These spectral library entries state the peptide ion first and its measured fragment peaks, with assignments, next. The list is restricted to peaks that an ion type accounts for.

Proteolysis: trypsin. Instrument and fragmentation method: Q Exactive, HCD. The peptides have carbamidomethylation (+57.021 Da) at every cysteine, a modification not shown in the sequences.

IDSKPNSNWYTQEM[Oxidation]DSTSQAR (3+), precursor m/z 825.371
212.104	24	int(PN)
216.135	46	int(SK)
229.119	13	b2
246.157	27	y2
359.157	16	int(TQE)
374.217	22	y3
461.248	42	y4
562.294	43	y5
599.259	24	int(PNSNW)
649.327	80	y6
764.356	100	y7
856.419	56	b8
911.391	91	y8
976.434	58	y9-64
1040.439	44	y9
1042.485	60	b9
1104.499	26	y10-64
1168.491	58	y10
1205.559	64	b10
1269.551	46	y11
1270.553	46	y11 M+1
1434.665	24	b12
Certainty: 99%

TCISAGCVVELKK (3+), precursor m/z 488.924
129.102	100	y1-18
130.086	28	y1-17
133.043	59	Imm-C(cam)
147.113	62	y1
262.085	99	b2
275.208	25	y2
328.186	26	int(VVE)
388.293	27	y3
466.762	22	y8^2
517.334	62	y4
545.796	24	y10^2
616.408	92	y5
715.470	50	y6
932.523	36	y8
1003.547	30	y9
1090.587	42	y10
Certainty: 99%

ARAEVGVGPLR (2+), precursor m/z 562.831
86.096	76	Imm-L/I
112.086	23	Imm-R-17
175.119	100	y1
211.118	70	b2-17
228.145	30	b2
425.251	37	y4-17
428.224	31	b4
442.278	45	y4
598.367	59	y6
683.381	36	b7
697.435	73	y7
740.404	76	b8
897.516	96	y9
Certainty: 99%

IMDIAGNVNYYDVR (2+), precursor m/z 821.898
136.075	5	Imm-Y
157.132	5	int(IA-28)
172.071	4	int(GN)
175.119	15	y1
185.129	7	int(IA)
201.123	16	int(DI-28)
217.137	45	a2
229.117	8	int(DI)
245.132	20	b2
247.075	11	int(MD)
274.187	60	y2
300.154	10	int(DIA)
360.158	100	b3
431.197	12	int(MDIA)
552.277	9	y4
715.335	10	b7
829.386	45	y6
928.452	19	b9
1042.500	23	y8
1099.514	93	y9
1170.549	86	y10
1283.627	16	y11
1398.654	22	y12
Certainty: 99%

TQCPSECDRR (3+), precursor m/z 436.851
133.043	17	Imm-C(cam)
166.113	29	y2^2
175.119	20	y1
230.113	26	b2
411.678	21	y6^2
460.204	100	y7^2
531.213	25	y8-18^2
540.219	86	y8^2
595.741	28	y9-17^2
Certainty: 99%